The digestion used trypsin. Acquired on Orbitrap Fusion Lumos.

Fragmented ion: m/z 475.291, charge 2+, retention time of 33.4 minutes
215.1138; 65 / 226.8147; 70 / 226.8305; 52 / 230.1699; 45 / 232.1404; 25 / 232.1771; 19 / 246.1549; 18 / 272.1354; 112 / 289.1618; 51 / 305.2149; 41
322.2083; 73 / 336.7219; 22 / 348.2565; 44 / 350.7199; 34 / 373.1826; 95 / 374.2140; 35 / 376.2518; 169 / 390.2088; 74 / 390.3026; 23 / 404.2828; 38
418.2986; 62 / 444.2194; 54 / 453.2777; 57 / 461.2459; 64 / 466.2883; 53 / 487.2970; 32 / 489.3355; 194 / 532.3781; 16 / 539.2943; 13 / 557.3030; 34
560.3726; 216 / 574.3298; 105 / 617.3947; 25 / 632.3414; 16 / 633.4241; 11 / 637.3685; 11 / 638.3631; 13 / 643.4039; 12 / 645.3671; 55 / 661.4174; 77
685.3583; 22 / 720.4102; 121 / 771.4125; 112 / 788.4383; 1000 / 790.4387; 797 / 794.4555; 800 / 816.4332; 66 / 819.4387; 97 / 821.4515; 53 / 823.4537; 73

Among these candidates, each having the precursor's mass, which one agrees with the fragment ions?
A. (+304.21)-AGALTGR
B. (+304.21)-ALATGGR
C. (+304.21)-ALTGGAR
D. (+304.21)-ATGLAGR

B
Matched b and y ions by option: 4 for A, 9 for B, 5 for C and 3 for D.

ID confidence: near certain, 99%
Ions assigned: 560.3726 (b3) | 489.3355 (b2) | 376.2518 (b1) | 272.1354 (y3-17) | 574.3298 (y6) | 373.1826 (y4-17) | 661.4174 (b4) | 390.2088 (y4) | 215.1138 (y2-17) | 461.2459 (y5) | 444.2194 (y5-17) | 466.2883 (p-18^2) | 289.1618 (y3) | 348.2565 (a1) | 305.2149 (intact tag) | 557.3030 (y6-17) | 232.1404 (y2) | 532.3781 (a3) | 643.4039 (b4-18) | 633.4241 (a4)